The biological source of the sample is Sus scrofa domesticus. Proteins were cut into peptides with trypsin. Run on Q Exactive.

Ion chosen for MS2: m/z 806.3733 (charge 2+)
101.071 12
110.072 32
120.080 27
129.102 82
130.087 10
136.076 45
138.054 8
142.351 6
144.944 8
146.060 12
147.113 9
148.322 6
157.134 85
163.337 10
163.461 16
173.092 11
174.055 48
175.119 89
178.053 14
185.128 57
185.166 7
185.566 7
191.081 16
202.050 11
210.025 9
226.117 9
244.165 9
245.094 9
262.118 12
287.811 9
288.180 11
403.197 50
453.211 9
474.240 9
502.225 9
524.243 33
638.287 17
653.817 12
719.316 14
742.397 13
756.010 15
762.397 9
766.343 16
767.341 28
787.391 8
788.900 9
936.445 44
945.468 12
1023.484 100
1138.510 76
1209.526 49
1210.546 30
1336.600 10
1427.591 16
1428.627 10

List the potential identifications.
ALW(+31.99)ADSGIQNAYDR
Estimated confidence: 90%

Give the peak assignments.
101.071 imm. Q, 136.076 imm. Y, 157.134 a2, 175.119 y1, 185.128 b2, 403.197 b3, 453.211 y3, 474.240 b4, 524.243 y4, 638.287 y5, 766.343 y6, 936.445 y8, 1023.484 y9, 1138.510 y10, 1209.526 y11, 1427.591 y12

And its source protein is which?
G protein subunit alpha 13 (GNA13, A0A8D1KZL0), residues 151 to 164 (not unique: other genes encoding it, 4).

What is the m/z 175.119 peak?
The signal at m/z 175.119 is annotated y1: the last residue (R), charge 1+.